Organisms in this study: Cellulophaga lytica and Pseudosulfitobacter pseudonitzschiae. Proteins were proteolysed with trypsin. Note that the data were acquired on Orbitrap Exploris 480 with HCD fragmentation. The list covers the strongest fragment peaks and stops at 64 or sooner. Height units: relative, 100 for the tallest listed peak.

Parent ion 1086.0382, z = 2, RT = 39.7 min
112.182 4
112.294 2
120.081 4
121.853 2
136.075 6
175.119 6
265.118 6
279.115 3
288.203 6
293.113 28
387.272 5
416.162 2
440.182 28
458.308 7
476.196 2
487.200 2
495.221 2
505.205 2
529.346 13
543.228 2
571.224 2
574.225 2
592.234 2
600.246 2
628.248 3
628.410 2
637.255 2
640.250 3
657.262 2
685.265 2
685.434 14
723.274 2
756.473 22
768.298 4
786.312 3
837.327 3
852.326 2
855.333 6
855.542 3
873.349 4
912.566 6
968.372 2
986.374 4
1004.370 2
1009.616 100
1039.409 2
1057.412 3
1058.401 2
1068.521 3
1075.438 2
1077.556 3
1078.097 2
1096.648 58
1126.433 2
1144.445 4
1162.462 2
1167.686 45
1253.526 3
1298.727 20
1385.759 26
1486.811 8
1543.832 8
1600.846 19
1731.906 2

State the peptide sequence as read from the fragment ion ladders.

With m/z 1086.0382 and charge 2+, the precursor has a neutral mass of 2170.062 Da.

Starting from water plus a proton (19.018), the y series reads from the C-terminus:
y1 175.119: +156.101 = R
y2 288.203: +113.084 = L/I
y3 387.272: +99.069 = V
y4 458.308: +71.036 = A
y5 529.346: +71.038 = A
y6 628.410: +99.064 = V
y7 685.434: +57.024 = G
y8 756.473: +71.039 = A
y9 855.542: +99.069 = V
y10 912.566: +57.024 = G
y11 1009.616: +97.050 = P
y12 1096.648: +87.032 = S
y13 1167.686: +71.038 = A
y14 1298.727: +131.041 = M
y15 1385.759: +87.032 = S
y16 1486.811: +101.052 = T
y17 1543.832: +57.021 = G
y18 1600.846: +57.014 = G
y19 1731.906: +131.060 = M
What is left from the last y ion to MH+: 439.16 = residues left unassigned

b series, N-terminal end first, starting from the mass of a proton (1.007):
b2 293.113: +292.106 = perhaps E + Y (order unknown)
b3 440.182: +147.069 = F
b4 571.224: +131.042 = M
b5 628.248: +57.024 = G
b6 685.265: +57.017 = G
b7 786.312: +101.047 = T
b8 873.349: +87.037 = S
b(n) 1162.462: +289.113 = residues left unassigned

So far the sequence reads (292.106 Da)FMGGTSMASPGVAGVAAVLR, with masses in place of the unread parts. Mass does not tell L from I, so L stands for either.

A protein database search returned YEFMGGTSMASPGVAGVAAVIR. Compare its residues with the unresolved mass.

YE accounts for the 292.106 gap (calc. 292.106).
The whole peptide comes to 2170.055 Da, against 2170.062 measured.

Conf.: very high
Fragment ions: immonium F 120.081 | immonium Y 136.075 | y(1) 175.119 | a(2) 265.118 | internal-FM 279.115 | y(2) 288.203 | b(2) 293.113 | y(3) 387.272 | b(3) 440.182 | y(4) 458.308 | y(5) 529.346 | a(4) 543.228 | b(4) 571.224 | a(5) 600.246 | b(5) 628.248 | y(6) 628.410 | b(6) 685.265 | y(7) 685.434 | y(8) 756.473 | b(7)-H2O 768.298 | b(7) 786.312 | b(8)-H2O 855.333 | y(9) 855.542 | b(8) 873.349 | y(10) 912.566 | b(9)-H2O 986.374 | y(11) 1009.616 | b(10)-H2O 1057.412 | y(12) 1096.648 | b(11)-H2O 1144.445 | b(11) 1162.462 | y(13) 1167.686 | y(14) 1298.727 | y(15) 1385.759 | y(16) 1486.811 | y(17) 1543.832 | y(18) 1600.846 | y(19) 1731.906